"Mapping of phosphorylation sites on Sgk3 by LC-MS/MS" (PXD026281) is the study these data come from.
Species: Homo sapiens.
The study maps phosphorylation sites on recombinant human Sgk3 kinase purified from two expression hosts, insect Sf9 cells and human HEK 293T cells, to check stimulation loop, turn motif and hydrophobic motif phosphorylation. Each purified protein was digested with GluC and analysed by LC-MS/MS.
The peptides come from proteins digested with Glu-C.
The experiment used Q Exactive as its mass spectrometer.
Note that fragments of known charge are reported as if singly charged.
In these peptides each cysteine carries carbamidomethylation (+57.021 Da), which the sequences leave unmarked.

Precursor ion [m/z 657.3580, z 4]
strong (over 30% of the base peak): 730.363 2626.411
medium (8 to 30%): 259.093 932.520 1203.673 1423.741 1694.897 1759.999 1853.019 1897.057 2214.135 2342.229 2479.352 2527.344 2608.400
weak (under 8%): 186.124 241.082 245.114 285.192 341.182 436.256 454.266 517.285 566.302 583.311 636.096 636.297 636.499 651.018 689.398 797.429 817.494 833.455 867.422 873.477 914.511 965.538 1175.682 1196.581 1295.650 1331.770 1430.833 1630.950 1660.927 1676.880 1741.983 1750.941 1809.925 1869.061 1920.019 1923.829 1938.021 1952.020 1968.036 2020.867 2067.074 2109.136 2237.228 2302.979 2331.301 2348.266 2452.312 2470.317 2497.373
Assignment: VGKKFEKDTGIKVTVEHPDKLEE
Certainty: 99%
Calculated monoisotopic mass: 2625.4014 Da | Precursor mass error: +0.6 ppm | Matched intensity: 80% | Cleavages seen: 18 of 22 | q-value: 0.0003 | Protein match: Maltose/maltodextrin-binding periplasmic protein (malE, P0AEX9) | Species: Escherichia coli | Order taken from the database: G10-I11, T14-V15, P18-D19, L21-E22
Annotated peaks: 186.12 [internal GK] | 259.09 [y2-H2O] | 285.19 [b3] | 341.18 [internal PDK] | 454.27 [internal PDKL] | 517.29 [b9^2] | 583.31 [internal PDKLE] | 689.40 [b6] | 730.36 [y6] | 797.43 [y14^2] | 817.49 [b7] | 867.42 [y7] | 914.51 [b8-H2O] | 932.52 [b8] | 1175.68 [a11] | 1196.58 [y10] | 1203.67 [b11] | 1295.65 [y11] | 1331.77 [b12] | 1423.74 [y12] | 1430.83 [b13] | 1630.95 [b15] | 1676.88 [y15-H2O] | 1694.90 [y15] | 1741.98 [b16-H2O] | 1760.00 [b16] | 1809.93 [y16] | 1869.06 [a17] | 1897.06 [b17] | 1920.02 [y17-H2O] | 1938.02 [y17] | 2067.07 [y18] | 2109.14 [b19] | 2214.14 [y19] | 2237.23 [b20] | 2342.23 [y20] | 2452.31 [y21-H2O] | 2470.32 [y21] | 2479.35 [b22] | 2527.34 [y22] | 2626.41 [precursor]